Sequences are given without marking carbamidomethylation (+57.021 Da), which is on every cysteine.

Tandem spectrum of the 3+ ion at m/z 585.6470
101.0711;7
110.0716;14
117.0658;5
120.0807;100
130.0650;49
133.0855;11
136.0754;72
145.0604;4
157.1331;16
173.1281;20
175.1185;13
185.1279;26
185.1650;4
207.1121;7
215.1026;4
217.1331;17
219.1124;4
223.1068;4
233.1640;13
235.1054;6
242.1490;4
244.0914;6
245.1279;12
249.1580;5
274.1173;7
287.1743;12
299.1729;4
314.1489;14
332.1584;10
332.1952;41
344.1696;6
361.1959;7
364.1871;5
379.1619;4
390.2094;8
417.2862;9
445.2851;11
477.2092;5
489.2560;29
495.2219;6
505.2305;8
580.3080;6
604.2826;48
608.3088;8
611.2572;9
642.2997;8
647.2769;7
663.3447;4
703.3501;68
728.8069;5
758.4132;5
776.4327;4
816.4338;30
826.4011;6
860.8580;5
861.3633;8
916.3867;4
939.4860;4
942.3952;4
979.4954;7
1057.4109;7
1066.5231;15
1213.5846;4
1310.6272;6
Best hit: IAFIPFSYLVDQWR
Estimated confidence: 99%
Formula: C87H123N19O20 | Calculated monoisotopic mass: 1753.9192 Da | Backbone bonds with an ion: 12 of 13 | Precursor neutral mass: 1753.919 Da | Order not fixed by the main ion series: I1-A2
Explained peaks:
m/z 120.0807: immonium F
m/z 136.0754: immonium Y
m/z 703.3501: y5
m/z 604.2826: y4
m/z 332.1952: b3
m/z 816.4338: y6
m/z 489.2560: y3
m/z 185.1279: b2
m/z 157.1331: a2
m/z 1066.5231: y8
m/z 314.1489: int(PFS-H2O)
m/z 175.1185: y1
m/z 245.1279: y3^2
m/z 445.2851: b4
m/z 332.1584: int(PFS)
m/z 417.2862: a4
m/z 608.3088: int(PFSYL)
m/z 979.4954: y7
m/z 361.1959: y2
m/z 207.1121: int(FS-CO)
m/z 101.0711: immonium Q
m/z 244.0914: int(DQ)
m/z 495.2219: int(PFSY)
m/z 344.1696: y2-NH3
m/z 235.1054: int(FS)
m/z 758.4132: b7-H2O
m/z 364.1871: int(SYL)
m/z 219.1124: int(AF)
m/z 939.4860: b8
m/z 215.1026: int(VD)
m/z 1213.5846: y9
m/z 776.4327: b7

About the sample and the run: Sample organism: Homo sapiens. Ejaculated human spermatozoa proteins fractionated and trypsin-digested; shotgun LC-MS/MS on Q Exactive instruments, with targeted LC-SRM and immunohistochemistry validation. Sample conditions: material: ejaculated spermatozoa. Proteolysis: trypsin. Peptide fragmentation: HCD.